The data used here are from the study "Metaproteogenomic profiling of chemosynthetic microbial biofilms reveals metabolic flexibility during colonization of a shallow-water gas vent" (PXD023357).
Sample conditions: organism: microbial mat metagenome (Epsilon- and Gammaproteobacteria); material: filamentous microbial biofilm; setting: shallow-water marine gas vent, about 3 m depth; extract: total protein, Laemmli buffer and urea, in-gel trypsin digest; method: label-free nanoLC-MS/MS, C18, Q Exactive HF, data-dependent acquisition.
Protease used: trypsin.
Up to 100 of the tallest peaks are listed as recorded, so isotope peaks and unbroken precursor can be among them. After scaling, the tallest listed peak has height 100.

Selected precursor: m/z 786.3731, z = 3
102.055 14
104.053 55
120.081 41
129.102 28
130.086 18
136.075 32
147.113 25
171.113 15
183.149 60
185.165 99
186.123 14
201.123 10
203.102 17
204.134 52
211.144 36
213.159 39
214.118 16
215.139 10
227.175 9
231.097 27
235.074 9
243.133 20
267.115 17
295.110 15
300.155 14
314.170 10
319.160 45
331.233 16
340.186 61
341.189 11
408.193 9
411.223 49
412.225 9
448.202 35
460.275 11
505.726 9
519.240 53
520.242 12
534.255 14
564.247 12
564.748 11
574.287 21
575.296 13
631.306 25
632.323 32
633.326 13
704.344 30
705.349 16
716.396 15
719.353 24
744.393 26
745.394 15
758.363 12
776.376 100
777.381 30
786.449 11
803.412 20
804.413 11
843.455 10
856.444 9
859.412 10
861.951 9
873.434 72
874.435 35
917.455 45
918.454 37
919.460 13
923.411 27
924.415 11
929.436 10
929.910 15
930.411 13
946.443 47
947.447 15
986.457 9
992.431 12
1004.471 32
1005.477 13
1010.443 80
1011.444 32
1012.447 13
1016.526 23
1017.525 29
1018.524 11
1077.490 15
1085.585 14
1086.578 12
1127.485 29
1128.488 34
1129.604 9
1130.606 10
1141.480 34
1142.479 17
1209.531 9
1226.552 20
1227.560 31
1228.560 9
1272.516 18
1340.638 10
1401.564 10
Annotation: y1 (147.113), y2 (204.134), y3 (319.160), y4 (448.202), y5 (519.240), y6 (632.323), y7 (719.353), y8 (776.376), y9 (923.411), y10 (1010.443), y10^2 (505.726), y11 (1141.480), y12 (1272.516), y13 (1401.564), b2 (213.159), b8 (843.455), b10 (1085.585), y1-H2O (129.102), y1-NH3 (130.086), y2-H2O (186.123), y8-H2O (758.363), y9-CH4SO (859.412), y10-CH4SO (946.443), y10-H2O (992.431), y11-CH4SO (1077.490), a2 (185.165), GIE internal (300.155), IEA internal (314.170), PIE internal (340.186), PIEA internal (411.223), PIEAY internal (574.287), PIEAYG internal (631.306), immonium E (102.055), immonium M (104.053), immonium Y (136.075), PIE internal isotope (341.189), PIEA internal isotope (412.225), y5 isotope (520.242), y6 isotope (633.326), y8 isotope (777.381), y9 isotope (924.415), y10-CH4SO isotope (947.447), y10 isotope (1011.444), y10 2nd isotope (1012.447), y11 isotope (1142.479)
ID: VLPIEAYGIEMMSM(+15.99)GSLAEDGK
Conf.: 0.99
Modified residues: oxidation on M14 | Elemental formula: C101H165N23O35S3 | Theoretical neutral mass: 2356.1001 Da | Precursor error: -1.1 ppm | Neutral mass: 2356.097 Da